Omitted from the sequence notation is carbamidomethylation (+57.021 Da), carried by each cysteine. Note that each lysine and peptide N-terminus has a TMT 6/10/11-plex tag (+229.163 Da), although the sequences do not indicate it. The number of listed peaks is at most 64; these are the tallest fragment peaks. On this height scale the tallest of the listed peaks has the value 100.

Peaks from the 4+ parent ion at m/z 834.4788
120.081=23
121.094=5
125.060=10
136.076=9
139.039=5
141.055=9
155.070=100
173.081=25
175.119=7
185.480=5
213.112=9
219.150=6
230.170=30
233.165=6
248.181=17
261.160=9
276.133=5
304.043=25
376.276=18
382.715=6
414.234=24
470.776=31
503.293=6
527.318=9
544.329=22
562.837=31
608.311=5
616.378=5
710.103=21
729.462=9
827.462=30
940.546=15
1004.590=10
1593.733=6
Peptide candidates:
1. ASVGPWLLALFIFVVCGSAIFQIIQSIR (prob. 0.90)
Modified residues: only the fixed ones; Elemental formula: C157[13C]4H253N36[15N]O37S; Error: -0.5 ppm; Bonds covered: 8 of 27; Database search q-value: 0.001; Source protein: Stress-associated endoplasmic reticulum protein 1 (Serp1, Q9Z1W5); Species: Mus musculus; Precursor neutral mass: 3333.886 Da; Stretches of unproven order: A1-G4, P5-W6, L8-I20, F21-Q22, Q25-I27
Identified fragments: immonium F at 120.081; y1 at 175.119; intact tag at 230.170; y4 at 503.293; b4 at 544.329; y5 at 616.378; y6 at 729.462; b6 at 827.462; b7 at 940.546; y8 at 1004.590

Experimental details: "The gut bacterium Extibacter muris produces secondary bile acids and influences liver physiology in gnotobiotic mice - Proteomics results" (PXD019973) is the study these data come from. Source organism: Mus musculus. Conditions of this sample: material: liver. Digestion protease: trypsin. The instrument in this experiment was Q Exactive HF.